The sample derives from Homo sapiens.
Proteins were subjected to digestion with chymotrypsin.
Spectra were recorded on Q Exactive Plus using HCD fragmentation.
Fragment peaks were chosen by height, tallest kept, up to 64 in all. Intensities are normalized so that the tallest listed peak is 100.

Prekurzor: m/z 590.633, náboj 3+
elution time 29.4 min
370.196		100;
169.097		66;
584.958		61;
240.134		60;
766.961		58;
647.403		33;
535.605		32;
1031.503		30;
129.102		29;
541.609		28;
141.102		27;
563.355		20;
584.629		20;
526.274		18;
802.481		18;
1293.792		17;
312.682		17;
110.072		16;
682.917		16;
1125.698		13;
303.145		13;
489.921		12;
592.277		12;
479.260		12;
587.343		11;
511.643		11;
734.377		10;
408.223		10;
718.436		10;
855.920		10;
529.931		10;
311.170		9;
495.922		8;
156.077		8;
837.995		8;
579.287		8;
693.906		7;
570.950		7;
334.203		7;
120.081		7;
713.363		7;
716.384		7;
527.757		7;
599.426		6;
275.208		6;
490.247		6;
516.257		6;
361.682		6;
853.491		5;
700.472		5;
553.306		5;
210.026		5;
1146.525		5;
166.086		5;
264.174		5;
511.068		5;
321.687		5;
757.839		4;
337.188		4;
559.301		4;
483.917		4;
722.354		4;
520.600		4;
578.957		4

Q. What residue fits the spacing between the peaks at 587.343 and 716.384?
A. The step is 129.041; glutamate (E) has residue mass 129.043 and matches it.

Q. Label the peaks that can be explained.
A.
166.09: y1 +F
303.15: y2 +H
587.34: y4 +KR
716.38: y5 +E
1031.50: y7 +WE
516.26: y7++
1146.53: y8 +D
312.68: b5++
370.20: b6++ +D
527.76: b8++ +WE
592.28: b9++ +E
734.38: b11++ +KR
120.08: b2-NH3++
722.35: b6-NH3
361.68: b6-NH3++
584.63: p-H2O+++
584.96: p-NH3+++
110.07: immonium H

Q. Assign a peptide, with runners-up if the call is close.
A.
  RVPRDDWEEKRHF | firm, 99%

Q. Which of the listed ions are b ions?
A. b5, b6, b8, b9 and b11.

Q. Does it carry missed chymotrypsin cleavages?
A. 1, on the C-terminal side of W7.

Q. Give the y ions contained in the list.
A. y1, y2, y4, y5, y7 and y8.